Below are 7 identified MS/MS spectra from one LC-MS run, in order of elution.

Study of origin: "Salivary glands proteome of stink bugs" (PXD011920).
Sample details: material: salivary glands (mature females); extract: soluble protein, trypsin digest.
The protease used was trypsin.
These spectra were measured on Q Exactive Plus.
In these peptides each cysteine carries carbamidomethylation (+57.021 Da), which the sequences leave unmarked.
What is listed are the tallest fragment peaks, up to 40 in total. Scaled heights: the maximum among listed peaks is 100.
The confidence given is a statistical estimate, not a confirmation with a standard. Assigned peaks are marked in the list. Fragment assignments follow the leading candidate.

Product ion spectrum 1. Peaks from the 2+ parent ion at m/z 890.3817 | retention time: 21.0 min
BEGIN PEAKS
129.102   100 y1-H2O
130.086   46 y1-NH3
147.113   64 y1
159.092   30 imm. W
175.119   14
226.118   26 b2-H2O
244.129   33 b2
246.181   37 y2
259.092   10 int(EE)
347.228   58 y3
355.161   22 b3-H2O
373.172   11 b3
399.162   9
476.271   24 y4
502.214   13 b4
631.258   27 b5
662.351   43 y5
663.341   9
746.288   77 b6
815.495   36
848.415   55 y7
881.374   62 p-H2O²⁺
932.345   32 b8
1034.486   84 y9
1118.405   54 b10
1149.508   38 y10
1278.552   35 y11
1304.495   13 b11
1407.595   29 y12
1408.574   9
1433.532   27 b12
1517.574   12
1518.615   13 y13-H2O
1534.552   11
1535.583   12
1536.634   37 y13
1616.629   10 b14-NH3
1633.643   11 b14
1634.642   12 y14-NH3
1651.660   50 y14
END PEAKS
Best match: KDEEEDGEGEWETVK, very strong
Mods: none; Precursor error: +0.3 ppm; Neutral mass: 1778.749 Da; Order taken from the database: G7-E8, G9-E10

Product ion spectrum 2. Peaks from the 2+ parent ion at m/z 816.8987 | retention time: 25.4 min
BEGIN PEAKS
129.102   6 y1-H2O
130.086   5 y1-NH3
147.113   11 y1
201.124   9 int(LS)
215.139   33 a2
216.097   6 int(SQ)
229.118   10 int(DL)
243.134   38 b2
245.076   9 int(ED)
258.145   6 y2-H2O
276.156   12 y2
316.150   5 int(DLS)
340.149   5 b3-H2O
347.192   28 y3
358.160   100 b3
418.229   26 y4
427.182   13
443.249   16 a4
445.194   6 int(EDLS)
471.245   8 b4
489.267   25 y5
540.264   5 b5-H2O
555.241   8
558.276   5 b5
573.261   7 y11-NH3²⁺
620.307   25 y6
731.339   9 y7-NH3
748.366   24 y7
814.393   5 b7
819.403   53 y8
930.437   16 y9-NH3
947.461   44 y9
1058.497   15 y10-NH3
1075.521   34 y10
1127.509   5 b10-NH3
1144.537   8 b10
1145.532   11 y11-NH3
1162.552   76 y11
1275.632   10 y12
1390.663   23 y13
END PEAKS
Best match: IEDLSQQAQMAAAEK, very strong
Mods: none; Precursor error: +0.2 ppm; Neutral mass: 1631.783 Da; Order taken from the database: I1-E2

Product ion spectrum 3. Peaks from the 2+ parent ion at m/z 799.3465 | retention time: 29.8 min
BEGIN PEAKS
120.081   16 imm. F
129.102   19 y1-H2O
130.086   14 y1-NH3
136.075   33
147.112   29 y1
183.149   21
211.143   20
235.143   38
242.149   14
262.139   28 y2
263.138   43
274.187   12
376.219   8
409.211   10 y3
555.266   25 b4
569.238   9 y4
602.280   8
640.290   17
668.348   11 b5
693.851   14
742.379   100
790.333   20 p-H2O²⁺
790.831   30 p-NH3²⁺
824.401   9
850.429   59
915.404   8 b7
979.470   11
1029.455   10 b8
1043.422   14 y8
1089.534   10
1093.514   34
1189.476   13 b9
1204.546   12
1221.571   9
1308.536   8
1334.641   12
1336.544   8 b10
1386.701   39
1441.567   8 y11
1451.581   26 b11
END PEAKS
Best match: RPWDISCNCFDK, very strong
Mods: only the fixed ones; Precursor error: -1.8 ppm; Neutral mass: 1596.678 Da; Order taken from the database: P2-D4, S6-C7

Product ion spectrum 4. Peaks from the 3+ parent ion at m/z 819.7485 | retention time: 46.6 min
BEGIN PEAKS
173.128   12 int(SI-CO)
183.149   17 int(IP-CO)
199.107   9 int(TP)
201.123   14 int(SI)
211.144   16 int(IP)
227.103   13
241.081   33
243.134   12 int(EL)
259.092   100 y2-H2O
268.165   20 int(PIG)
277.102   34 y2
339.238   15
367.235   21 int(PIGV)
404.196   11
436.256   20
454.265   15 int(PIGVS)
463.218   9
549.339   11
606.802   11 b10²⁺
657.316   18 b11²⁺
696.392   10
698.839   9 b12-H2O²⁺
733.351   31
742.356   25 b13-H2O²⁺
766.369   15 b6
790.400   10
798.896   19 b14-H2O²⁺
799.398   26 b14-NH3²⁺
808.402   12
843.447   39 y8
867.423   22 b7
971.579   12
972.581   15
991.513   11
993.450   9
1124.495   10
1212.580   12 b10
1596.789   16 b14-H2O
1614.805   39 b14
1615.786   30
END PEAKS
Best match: KHEELETPTFTTSIPIGVSIEE, strong
Mods: none; Precursor error: -3.5 ppm; Neutral mass: 2456.224 Da; Order taken from the database: K1-E6, P8-F10, T12-I14, P15-I20

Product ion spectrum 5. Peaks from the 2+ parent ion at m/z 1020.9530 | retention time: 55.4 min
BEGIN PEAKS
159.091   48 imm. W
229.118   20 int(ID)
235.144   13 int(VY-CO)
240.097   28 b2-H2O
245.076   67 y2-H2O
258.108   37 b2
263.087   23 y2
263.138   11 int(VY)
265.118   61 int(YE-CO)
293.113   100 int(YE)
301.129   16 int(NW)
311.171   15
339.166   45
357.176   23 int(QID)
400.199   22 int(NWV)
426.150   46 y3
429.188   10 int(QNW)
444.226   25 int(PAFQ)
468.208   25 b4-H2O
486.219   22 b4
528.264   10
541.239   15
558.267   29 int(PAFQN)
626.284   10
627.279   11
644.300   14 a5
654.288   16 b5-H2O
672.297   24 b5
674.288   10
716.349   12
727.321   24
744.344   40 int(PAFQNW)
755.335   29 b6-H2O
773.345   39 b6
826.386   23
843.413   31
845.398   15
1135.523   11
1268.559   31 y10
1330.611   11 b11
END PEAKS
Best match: EQIDWTPAFQNWVYED, strong
Mods: none; Precursor error: +0.6 ppm; Neutral mass: 2039.891 Da; Order taken from the database: E1-Q2, I3-D4, P7-N11, W12-V13, E15-D16

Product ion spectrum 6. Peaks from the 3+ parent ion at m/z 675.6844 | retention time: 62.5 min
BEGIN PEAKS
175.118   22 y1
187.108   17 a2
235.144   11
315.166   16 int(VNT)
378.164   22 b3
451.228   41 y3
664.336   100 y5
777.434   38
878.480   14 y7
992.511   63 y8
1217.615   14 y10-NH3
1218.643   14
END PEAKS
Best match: VDYVNTVLENTLNVFER, strong
Mods: none; Precursor error: +4.9 ppm; Neutral mass: 2024.031 Da; Order taken from the database: V1-Y3, V4-E9, T11-L12, N13-V14, F15-E16

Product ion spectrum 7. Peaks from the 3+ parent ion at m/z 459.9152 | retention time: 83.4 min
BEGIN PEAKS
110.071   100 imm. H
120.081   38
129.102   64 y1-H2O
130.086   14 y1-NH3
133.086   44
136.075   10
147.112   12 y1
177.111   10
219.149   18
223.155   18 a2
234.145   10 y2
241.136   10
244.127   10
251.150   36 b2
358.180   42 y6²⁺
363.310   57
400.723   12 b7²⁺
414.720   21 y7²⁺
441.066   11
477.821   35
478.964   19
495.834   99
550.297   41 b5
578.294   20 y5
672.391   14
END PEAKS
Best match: HLALDIHMVNSK, very strong
Mods: none; Precursor error: +0.2 ppm; Neutral mass: 1376.724 Da; Order taken from the database: H1-L2, A3-D5, M8-N10